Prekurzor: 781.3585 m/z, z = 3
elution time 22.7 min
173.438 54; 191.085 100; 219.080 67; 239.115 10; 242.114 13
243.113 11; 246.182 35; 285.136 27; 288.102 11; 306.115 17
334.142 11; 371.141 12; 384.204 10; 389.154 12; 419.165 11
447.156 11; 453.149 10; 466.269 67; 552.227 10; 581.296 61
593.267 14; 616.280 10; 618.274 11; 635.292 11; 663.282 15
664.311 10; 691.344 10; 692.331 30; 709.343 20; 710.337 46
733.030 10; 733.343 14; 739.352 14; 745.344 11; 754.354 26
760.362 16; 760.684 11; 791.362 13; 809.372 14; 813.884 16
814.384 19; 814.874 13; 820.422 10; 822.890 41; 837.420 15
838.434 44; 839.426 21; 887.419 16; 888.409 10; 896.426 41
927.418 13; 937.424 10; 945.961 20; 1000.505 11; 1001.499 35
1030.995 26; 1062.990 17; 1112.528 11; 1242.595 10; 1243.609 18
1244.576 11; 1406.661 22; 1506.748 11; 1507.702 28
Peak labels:
246.182 y2
466.269 y4
709.343 y6
1000.505 y8
1242.595 y10
1506.748 y12
219.080 b2
306.115 b3
453.149 b4
691.344 y6-18
692.331 y6-17
820.422 y7-17
745.344 y12-17^2
813.884 y13-17^2
887.419 y14-17^2
242.114 b3-64
288.102 b3-18
635.292 b6-64
191.085 a2
334.142 SM(+15.99)V internal
384.204 VFH internal
814.384 y13-17^2 13C
Rank 1: M(+15.99)ASM(+15.99)VFHTYNQYKENGYVK (secure, 99%)
Formula: C104H152N26O32S2 | Monoisotopic mass: 2341.0507 Da | Matched intensity: 38% | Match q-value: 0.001 | Protein match: ADP-L-glycero-D-manno-heptose-6-epimerase (hldD, Q8RIA5) | Species: Fusobacterium nucleatum | Order not shown by the fragments: M1-A2, V5-H7, T8-Y9, N10-Q11, Y12-K13, E14-N15, G16-Y17, V18-K19

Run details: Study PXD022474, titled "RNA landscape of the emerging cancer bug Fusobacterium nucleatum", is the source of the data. The sample was sourced from Fusobacterium nucleatum subsp. nucleatum ATCC 23726. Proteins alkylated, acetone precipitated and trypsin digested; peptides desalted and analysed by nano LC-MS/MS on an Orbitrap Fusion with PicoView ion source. The sample: strain: ATCC 23726. Proteolysis was carried out with trypsin. MS2 spectra: HCD, acquired on Orbitrap Fusion.